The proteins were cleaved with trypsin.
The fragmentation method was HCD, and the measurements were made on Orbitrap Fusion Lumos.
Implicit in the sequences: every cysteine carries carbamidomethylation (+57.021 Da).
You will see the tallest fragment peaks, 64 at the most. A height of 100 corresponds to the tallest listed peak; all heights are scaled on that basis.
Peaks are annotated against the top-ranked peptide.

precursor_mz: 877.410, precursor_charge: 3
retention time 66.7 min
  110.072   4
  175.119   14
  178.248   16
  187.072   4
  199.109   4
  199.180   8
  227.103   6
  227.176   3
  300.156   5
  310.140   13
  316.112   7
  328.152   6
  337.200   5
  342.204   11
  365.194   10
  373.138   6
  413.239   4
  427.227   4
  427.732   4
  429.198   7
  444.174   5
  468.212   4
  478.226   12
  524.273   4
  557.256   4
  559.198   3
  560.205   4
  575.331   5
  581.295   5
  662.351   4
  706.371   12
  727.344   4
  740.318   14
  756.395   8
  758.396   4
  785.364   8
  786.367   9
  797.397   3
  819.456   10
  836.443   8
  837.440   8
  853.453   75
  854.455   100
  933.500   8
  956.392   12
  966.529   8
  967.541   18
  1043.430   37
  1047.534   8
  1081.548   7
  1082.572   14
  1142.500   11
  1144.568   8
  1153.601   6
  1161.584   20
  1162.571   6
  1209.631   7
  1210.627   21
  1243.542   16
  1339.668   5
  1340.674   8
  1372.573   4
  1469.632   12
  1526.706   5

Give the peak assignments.
175.12,y1
478.23,y4
740.32,y6
956.39,y8
1043.43,y9
1142.50,y10
1243.54,y11
1372.57,y12
1469.63,y13
365.19,b4
575.33,b6
706.37,b7
819.46,b8
933.50,b9
1047.53,b10
524.27,b10^2
1161.58,b11
581.30,b11^2
1144.57,b11-NH3
337.20,a4
310.14,int(PET-H2O)
328.15,int(PET)
110.07,immonium H

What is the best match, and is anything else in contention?
AGVHPIMINNNPETVSTDFDTSDR
Estimated probability: 99%
Lower-ranked matches: none
Further peaks fit a co-eluting peptide: LLDAEGADIPPGAGGLER [z=2] - b2 227.18, b3 342.20, b4 413.24, y8 756.40, b8 785.36, y9 853.45, y13 1209.63